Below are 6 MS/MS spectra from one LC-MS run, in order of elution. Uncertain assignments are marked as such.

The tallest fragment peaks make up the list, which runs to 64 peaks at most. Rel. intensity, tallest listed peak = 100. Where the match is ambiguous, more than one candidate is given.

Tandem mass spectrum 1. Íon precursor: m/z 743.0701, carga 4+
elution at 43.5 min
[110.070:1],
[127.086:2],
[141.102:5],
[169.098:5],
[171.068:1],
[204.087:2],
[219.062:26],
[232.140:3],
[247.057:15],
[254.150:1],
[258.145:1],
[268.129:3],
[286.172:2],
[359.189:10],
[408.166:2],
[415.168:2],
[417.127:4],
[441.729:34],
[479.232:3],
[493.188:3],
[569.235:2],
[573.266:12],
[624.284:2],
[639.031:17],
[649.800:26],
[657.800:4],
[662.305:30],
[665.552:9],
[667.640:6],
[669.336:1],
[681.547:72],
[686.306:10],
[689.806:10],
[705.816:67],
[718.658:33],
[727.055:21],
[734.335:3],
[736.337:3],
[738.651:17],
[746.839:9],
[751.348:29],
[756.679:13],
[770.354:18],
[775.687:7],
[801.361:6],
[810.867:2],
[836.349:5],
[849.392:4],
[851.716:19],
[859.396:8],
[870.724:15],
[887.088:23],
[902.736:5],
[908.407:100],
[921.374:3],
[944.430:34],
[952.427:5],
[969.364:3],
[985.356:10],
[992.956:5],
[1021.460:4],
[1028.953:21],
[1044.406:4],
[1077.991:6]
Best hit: C(mmts)PP(ox)GPM(ox)GPP(ox)GPP(ox)GPQGHP(ox)GMDGRP(ox)GGP(ox)GPR
Match probability: 40%
Alternatives: C(mmts)PP(ox)GP(ox)MGPP(ox)GPP(ox)GPQGHP(ox)GMDGRP(ox)GGP(ox)GPR 15%; C(mmts)PP(ox)GPMGP(ox)P(ox)GPP(ox)GPQGHP(ox)GMDGRP(ox)GGP(ox)GPR 15%
Measured neutral mass: 2968.251 Da
Identified fragments for the leading candidate:
[110.070:1] <imm H>,
[127.086:2] <?>,
[141.102:5] <?>,
[169.098:5] <?>,
[171.068:1] <?>,
[204.087:2] <?>,
[219.062:26] <a2>,
[232.140:3] <?>,
[247.057:15] <b2>,
[254.150:1] <?>,
[258.145:1] <?>,
[268.129:3] <int PP(ox)G>,
[286.172:2] <?>,
[359.189:10] <?>,
[408.166:2] <?>,
[415.168:2] <int P(ox)GPM(ox)>,
[417.127:4] <b4>,
[441.729:34] <y9 2+>,
[479.232:3] <?>,
[493.188:3] <?>,
[569.235:2] <int PP(ox)GPM(ox)G>,
[573.266:12] <y17 3+>,
[624.284:2] <?>,
[639.031:17] <?>,
[649.800:26] <y13 2+>,
[657.800:4] <?>,
[662.305:30] <y20 3+>,
[665.552:9] <?>,
[667.640:6] <?>,
[669.336:1] <y7>,
[681.547:72] <?>,
[686.306:10] <?>,
[689.806:10] <?>,
[705.816:67] <y29 4+>,
[718.658:33] <?>,
[727.055:21] <?>,
[734.335:3] <?>,
[736.337:3] <?>,
[738.651:17] <?>,
[746.839:9] <y15 2+>,
[751.348:29] <y23 3+>,
[756.679:13] <?>,
[770.354:18] <y24 3+>,
[775.687:7] <?>,
[801.361:6] <?>,
[810.867:2] <y16 2+>,
[836.349:5] <?>,
[849.392:4] <?>,
[851.716:19] <y26 3+>,
[859.396:8] <y17 2+>,
[870.724:15] <y27 3+>,
[887.088:23] <?>,
[902.736:5] <?>,
[908.407:100] <y28 3+>,
[921.374:3] <b19 2+>,
[944.430:34] <y19 2+>,
[952.427:5] <?>,
[969.364:3] <?>,
[985.356:10] <b10>,
[992.956:5] <y20 2+>,
[1021.460:4] <y21 2+>,
[1028.953:21] <?>,
[1044.406:4] <b21 2+>,
[1077.991:6] <y22 2+>

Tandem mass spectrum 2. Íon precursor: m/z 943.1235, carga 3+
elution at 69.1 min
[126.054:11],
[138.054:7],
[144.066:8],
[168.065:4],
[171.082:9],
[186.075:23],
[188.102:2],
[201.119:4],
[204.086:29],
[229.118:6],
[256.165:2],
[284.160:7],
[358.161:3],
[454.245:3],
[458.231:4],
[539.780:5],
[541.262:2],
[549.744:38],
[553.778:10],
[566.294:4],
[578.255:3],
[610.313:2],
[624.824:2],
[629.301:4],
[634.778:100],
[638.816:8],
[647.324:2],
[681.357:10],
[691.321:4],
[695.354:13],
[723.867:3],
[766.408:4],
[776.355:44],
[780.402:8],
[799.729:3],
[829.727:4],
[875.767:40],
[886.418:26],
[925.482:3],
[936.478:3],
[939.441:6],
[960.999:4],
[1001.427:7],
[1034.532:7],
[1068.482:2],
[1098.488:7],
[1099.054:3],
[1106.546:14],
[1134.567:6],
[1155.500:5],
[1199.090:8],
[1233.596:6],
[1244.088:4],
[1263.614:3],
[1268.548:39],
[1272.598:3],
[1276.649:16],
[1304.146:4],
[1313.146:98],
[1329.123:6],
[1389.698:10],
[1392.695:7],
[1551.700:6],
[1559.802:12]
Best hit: GLP(ox)GPP(ox)GKP(ox)GVDGVP(ox)GLP(ox)GPP(ox)GSDGNPGER
Match probability: 35%
Measured neutral mass: 2826.349 Da
Identified fragments:
[126.054:11] <?>,
[138.054:7] <?>,
[144.066:8] <?>,
[168.065:4] <?>,
[171.082:9] <?>,
[186.075:23] <?>,
[188.102:2] <?>,
[201.119:4] <?>,
[204.086:29] <?>,
[229.118:6] <?>,
[256.165:2] <a3>,
[284.160:7] <b3>,
[358.161:3] <?>,
[454.245:3] <?>,
[458.231:4] <y4>,
[539.780:5] <?>,
[541.262:2] <int P(ox)GVDGV>,
[549.744:38] <y11 2+>,
[553.778:10] <?>,
[566.294:4] <int P(ox)GPP(ox)GK>,
[578.255:3] <y12 2+>,
[610.313:2] <?>,
[624.824:2] <?>,
[629.301:4] <y6>,
[634.778:100] <y13 2+>,
[638.816:8] <?>,
[647.324:2] <?>,
[681.357:10] <?>,
[691.321:4] <y14 2+>,
[695.354:13] <b15 2+>,
[723.867:3] <b16 2+>,
[766.408:4] <?>,
[776.355:44] <y16 2+>,
[780.402:8] <b17 2+>,
[799.729:3] <?>,
[829.727:4] <?>,
[875.767:40] <?>,
[886.418:26] <y28 3+>,
[925.482:3] <?>,
[936.478:3] <?>,
[939.441:6] <?>,
[960.999:4] <?>,
[1001.427:7] <y10>,
[1034.532:7] <?>,
[1068.482:2] <?>,
[1098.488:7] <y11>,
[1099.054:3] <?>,
[1106.546:14] <?>,
[1134.567:6] <?>,
[1155.500:5] <y12>,
[1199.090:8] <?>,
[1233.596:6] <?>,
[1244.088:4] <y26 2+>,
[1263.614:3] <?>,
[1268.548:39] <y13>,
[1272.598:3] <y27 2+>,
[1276.649:16] <b14>,
[1304.146:4] <?>,
[1313.146:98] <?>,
[1329.123:6] <y28 2+>,
[1389.698:10] <b15>,
[1392.695:7] <?>,
[1551.700:6] <y16>,
[1559.802:12] <b17>

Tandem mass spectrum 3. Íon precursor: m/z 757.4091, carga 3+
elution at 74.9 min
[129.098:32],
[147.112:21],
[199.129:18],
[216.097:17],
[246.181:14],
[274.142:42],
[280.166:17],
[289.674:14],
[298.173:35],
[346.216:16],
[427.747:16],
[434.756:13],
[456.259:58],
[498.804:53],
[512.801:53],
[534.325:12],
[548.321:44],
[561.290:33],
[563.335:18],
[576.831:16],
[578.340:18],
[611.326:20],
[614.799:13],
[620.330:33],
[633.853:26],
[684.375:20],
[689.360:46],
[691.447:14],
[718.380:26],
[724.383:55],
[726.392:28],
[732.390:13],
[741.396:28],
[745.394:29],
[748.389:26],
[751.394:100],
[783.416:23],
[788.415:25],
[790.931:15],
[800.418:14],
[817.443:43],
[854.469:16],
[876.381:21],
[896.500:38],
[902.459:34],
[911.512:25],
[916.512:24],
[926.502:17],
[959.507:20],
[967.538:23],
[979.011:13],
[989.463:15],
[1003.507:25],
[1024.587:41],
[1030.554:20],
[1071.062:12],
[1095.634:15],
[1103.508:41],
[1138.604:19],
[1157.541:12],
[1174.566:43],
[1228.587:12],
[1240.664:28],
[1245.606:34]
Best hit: KAGLAHLYGIAGNTNVQGEEVK selected as M+1
Match probability: 90%
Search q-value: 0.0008
Measured neutral mass: 2269.205 Da (M+1 peak)
Identified fragments:
[129.098:32] <?>,
[147.112:21] <y1>,
[199.129:18] <?>,
[216.097:17] <int NT>,
[246.181:14] <y2>,
[274.142:42] <?>,
[280.166:17] <?>,
[289.674:14] <b6 2+>,
[298.173:35] <?>,
[346.216:16] <b7 2+>,
[427.747:16] <b8 2+>,
[434.756:13] <?>,
[456.259:58] <b9 2+>,
[498.804:53] <?>,
[512.801:53] <b10 2+>,
[534.325:12] <?>,
[548.321:44] <b11 2+>,
[561.290:33] <y5>,
[563.335:18] <?>,
[576.831:16] <b12 2+>,
[578.340:18] <b6>,
[611.326:20] <?>,
[614.799:13] <y12-NH3 2+>,
[620.330:33] <?>,
[633.853:26] <b13 2+>,
[684.375:20] <b14 2+>,
[689.360:46] <?>,
[691.447:14] <?>,
[718.380:26] <?>,
[724.383:55] <?>,
[726.392:28] <?>,
[732.390:13] <b15-H2O 2+>,
[741.396:28] <b15 2+>,
[745.394:29] <?>,
[748.389:26] <?>,
[751.394:100] <precursor-NH3 3+>,
[783.416:23] <?>,
[788.415:25] <y7>,
[790.931:15] <b16 2+>,
[800.418:14] <?>,
[817.443:43] <?>,
[854.469:16] <?>,
[876.381:21] <?>,
[896.500:38] <?>,
[902.459:34] <y8>,
[911.512:25] <b9>,
[916.512:24] <?>,
[926.502:17] <?>,
[959.507:20] <?>,
[967.538:23] <?>,
[979.011:13] <?>,
[989.463:15] <?>,
[1003.507:25] <y9>,
[1024.587:41] <b10>,
[1030.554:20] <?>,
[1071.062:12] <y21 2+>,
[1095.634:15] <b11>,
[1103.508:41] <?>,
[1138.604:19] <?>,
[1157.541:12] <y11-NH3>,
[1174.566:43] <y11>,
[1228.587:12] <y12-NH3>,
[1240.664:28] <?>,
[1245.606:34] <y12>

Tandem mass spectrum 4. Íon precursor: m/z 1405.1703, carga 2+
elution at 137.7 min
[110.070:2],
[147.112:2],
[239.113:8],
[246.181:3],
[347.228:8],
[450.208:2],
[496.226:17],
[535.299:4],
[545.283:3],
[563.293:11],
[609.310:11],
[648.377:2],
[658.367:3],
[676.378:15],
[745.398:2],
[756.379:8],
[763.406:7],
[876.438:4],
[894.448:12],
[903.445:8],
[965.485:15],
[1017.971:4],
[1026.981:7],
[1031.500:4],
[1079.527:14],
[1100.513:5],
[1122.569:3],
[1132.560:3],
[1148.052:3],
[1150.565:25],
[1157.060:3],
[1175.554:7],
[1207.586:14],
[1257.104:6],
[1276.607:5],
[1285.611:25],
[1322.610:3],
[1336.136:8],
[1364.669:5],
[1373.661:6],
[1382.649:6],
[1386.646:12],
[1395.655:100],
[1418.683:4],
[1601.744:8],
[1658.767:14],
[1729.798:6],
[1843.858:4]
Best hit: HTGPGILSMANAGPNTNGSQFFLC(mmts)TVK selected as M+1
Match probability: 99%
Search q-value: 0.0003
Measured neutral mass: 2808.326 Da (M+1 peak)
Identified fragments:
[110.070:2] <imm H>,
[147.112:2] <y1>,
[239.113:8] <b2>,
[246.181:3] <y2>,
[347.228:8] <y3>,
[450.208:2] <b5>,
[496.226:17] <y4>,
[535.299:4] <a6>,
[545.283:3] <b6-H2O>,
[563.293:11] <b6>,
[609.310:11] <y5>,
[648.377:2] <a7>,
[658.367:3] <b7-H2O>,
[676.378:15] <b7>,
[745.398:2] <b8-H2O>,
[756.379:8] <y6>,
[763.406:7] <b8>,
[876.438:4] <b9-H2O>,
[894.448:12] <b9>,
[903.445:8] <y7>,
[965.485:15] <b10>,
[1017.971:4] <b21-H2O 2+>,
[1026.981:7] <b21 2+>,
[1031.500:4] <y8>,
[1079.527:14] <b11>,
[1100.513:5] <b22 2+>,
[1122.569:3] <a12>,
[1132.560:3] <b12-H2O>,
[1148.052:3] <b23-H2O 2+>,
[1150.565:25] <b12>,
[1157.060:3] <b23 2+>,
[1175.554:7] <y10>,
[1207.586:14] <b13>,
[1257.104:6] <y24 2+>,
[1276.607:5] <y25-H2O 2+>,
[1285.611:25] <y25 2+>,
[1322.610:3] <b26-H2O 2+>,
[1336.136:8] <y26 2+>,
[1364.669:5] <?>,
[1373.661:6] <?>,
[1382.649:6] <?>,
[1386.646:12] <?>,
[1395.655:100] <precursor-H2O 2+>,
[1418.683:4] <b15>,
[1601.744:8] <y14>,
[1658.767:14] <y15>,
[1729.798:6] <y16>,
[1843.858:4] <y17>

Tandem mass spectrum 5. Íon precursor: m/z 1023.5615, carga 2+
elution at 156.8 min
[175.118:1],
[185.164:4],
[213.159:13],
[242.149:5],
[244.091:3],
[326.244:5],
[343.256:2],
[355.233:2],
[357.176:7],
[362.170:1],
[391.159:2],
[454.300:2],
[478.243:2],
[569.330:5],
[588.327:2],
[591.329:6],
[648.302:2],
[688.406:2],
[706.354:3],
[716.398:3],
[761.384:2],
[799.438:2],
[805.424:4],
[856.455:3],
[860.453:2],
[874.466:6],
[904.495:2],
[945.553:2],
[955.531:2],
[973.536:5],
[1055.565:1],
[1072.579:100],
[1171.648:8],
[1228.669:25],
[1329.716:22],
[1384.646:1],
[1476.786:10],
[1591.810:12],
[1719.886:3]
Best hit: VLLQDFTGVPAVVDLATMR selected as M+1
Match probability: 99%
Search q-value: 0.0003
Measured neutral mass: 2045.108 Da (M+1 peak)
Identified fragments:
[175.118:1] <y1>,
[185.164:4] <a2>,
[213.159:13] <b2>,
[242.149:5] <int LQ>,
[244.091:3] <int QD>,
[326.244:5] <b3>,
[343.256:2] <?>,
[355.233:2] <int LLQ>,
[357.176:7] <int LQD>,
[362.170:1] <?>,
[391.159:2] <int QDF>,
[454.300:2] <b4>,
[478.243:2] <y4>,
[569.330:5] <b5>,
[588.327:2] <?>,
[591.329:6] <y5>,
[648.302:2] <?>,
[688.406:2] <a6>,
[706.354:3] <y6>,
[716.398:3] <b6>,
[761.384:2] <?>,
[799.438:2] <b7-H2O>,
[805.424:4] <y7>,
[856.455:3] <b8-H2O>,
[860.453:2] <?>,
[874.466:6] <b8>,
[904.495:2] <y8>,
[945.553:2] <?>,
[955.531:2] <b9-H2O>,
[973.536:5] <b9>,
[1055.565:1] <y10-NH3>,
[1072.579:100] <y10>,
[1171.648:8] <y11>,
[1228.669:25] <y12>,
[1329.716:22] <y13>,
[1384.646:1] <?>,
[1476.786:10] <y14>,
[1591.810:12] <y15>,
[1719.886:3] <y16>

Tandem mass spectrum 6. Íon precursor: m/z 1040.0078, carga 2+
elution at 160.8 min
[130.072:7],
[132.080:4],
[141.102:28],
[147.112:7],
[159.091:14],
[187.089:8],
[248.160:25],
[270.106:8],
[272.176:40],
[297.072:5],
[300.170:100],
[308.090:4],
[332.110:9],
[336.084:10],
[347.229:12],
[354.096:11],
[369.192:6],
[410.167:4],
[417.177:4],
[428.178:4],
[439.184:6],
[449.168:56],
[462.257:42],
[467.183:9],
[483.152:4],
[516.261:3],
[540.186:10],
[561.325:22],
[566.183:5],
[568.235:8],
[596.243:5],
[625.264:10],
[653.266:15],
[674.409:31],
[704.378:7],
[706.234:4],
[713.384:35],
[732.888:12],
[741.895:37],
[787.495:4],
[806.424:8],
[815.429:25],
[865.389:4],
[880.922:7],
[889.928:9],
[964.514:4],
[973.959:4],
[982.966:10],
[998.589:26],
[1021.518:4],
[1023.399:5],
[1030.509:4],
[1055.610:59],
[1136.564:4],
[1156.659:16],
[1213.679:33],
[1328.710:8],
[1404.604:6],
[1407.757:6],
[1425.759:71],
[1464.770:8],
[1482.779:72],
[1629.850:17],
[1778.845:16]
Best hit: IWC(mmts)FGPDGTGPNILVDVTK selected as M+1
Match probability: 99%
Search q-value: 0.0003
Measured neutral mass: 2078.001 Da (M+1 peak)
Identified fragments:
[130.072:7] <?>,
[132.080:4] <?>,
[141.102:28] <?>,
[147.112:7] <y1>,
[159.091:14] <imm W>,
[187.089:8] <?>,
[248.160:25] <y2>,
[270.106:8] <int GPD>,
[272.176:40] <a2>,
[297.072:5] <int C(mmts)F>,
[300.170:100] <b2>,
[308.090:4] <int WC(mmts)-CO>,
[332.110:9] <?>,
[336.084:10] <int WC(mmts)>,
[347.229:12] <y3>,
[354.096:11] <int C(mmts)FG>,
[369.192:6] <?>,
[410.167:4] <?>,
[417.177:4] <int FGPD>,
[428.178:4] <int PDGTG>,
[439.184:6] <?>,
[449.168:56] <b3>,
[462.257:42] <y4>,
[467.183:9] <?>,
[483.152:4] <int WC(mmts)F>,
[516.261:3] <?>,
[540.186:10] <?>,
[561.325:22] <y5>,
[566.183:5] <?>,
[568.235:8] <?>,
[596.243:5] <?>,
[625.264:10] <?>,
[653.266:15] <?>,
[674.409:31] <y6>,
[704.378:7] <y14-H2O 2+>,
[706.234:4] <?>,
[713.384:35] <y14 2+>,
[732.888:12] <y15-H2O 2+>,
[741.895:37] <y15 2+>,
[787.495:4] <y7>,
[806.424:8] <y16-H2O 2+>,
[815.429:25] <y16 2+>,
[865.389:4] <?>,
[880.922:7] <y17-H2O 2+>,
[889.928:9] <y17 2+>,
[964.514:4] <?>,
[973.959:4] <y18-H2O 2+>,
[982.966:10] <y18 2+>,
[998.589:26] <y9>,
[1021.518:4] <?>,
[1023.399:5] <b9>,
[1030.509:4] <precursor-H2O 2+>,
[1055.610:59] <y10>,
[1136.564:4] <?>,
[1156.659:16] <y11>,
[1213.679:33] <y12>,
[1328.710:8] <y13>,
[1404.604:6] <b13>,
[1407.757:6] <y14-H2O>,
[1425.759:71] <y14>,
[1464.770:8] <y15-H2O>,
[1482.779:72] <y15>,
[1629.850:17] <y16>,
[1778.845:16] <y17>

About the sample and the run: This one is from Heligmosomoides polygyrus bakeri. Sample conditions: material: excretory-secretory products; time: L4 stage (6 days post infection). The peptides come from proteins digested with trypsin. The data come from LTQ Orbitrap Elite.